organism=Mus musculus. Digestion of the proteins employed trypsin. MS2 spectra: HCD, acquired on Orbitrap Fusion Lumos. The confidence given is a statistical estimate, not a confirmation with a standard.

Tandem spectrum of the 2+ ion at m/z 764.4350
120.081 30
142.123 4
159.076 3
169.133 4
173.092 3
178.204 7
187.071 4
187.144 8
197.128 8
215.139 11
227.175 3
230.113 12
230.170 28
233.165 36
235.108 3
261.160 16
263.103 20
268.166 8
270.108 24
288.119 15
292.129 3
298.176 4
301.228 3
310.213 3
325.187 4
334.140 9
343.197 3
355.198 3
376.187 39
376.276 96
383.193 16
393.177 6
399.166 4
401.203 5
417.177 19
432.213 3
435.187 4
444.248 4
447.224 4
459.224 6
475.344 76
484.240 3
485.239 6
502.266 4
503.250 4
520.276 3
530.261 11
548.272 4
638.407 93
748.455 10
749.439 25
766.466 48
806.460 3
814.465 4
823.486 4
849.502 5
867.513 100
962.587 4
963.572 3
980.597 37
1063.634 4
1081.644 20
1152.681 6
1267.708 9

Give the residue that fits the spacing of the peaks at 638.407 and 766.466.
The gap comes to 128.059. The residue that fits is glutamine (Q), residue mass 128.059.

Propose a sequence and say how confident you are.
LFDATLTQYVK[+229.1629]
Conf.: 99%

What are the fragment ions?
y1 +K[+229.1629] 376.276, y2 +V 475.344, y3 +Y 638.407, y4 +Q 766.466, y5 +T 867.513, y6 +L 980.597, y7 +T 1081.644, y8 +A 1152.681, y9 +D 1267.708, b2 +LF 261.160, b3 +D 376.187, b4 +A 447.224, b5 +T 548.272, y4-H2O 748.455, y4-NH3 749.439, y5-H2O 849.502, y6-H2O 962.587, y6-NH3 963.572, y7-H2O 1063.634, b5-H2O 530.261, a2 233.165, a5 520.276, int DA-CO 159.076, int AT 173.092, int DA 187.071, int TL-CO 187.144, int TL-H2O 197.128, int TL 215.139, int TQ 230.113, int FD-CO 235.108, int FD 263.103, int DAT-H2O 270.108, int DAT 288.119, int QY 292.129, int LTQ-H2O 325.187, int FDA 334.140, int LTQ 343.197, int TQY 393.177, int DATL 401.203, int FDAT 435.187, int TLTQ 444.248, imm. F 120.081, tag ion 230.170

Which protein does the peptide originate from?
Tetratricopeptide repeat protein 38 (Ttc38, A3KMP2), residues 26 to 36.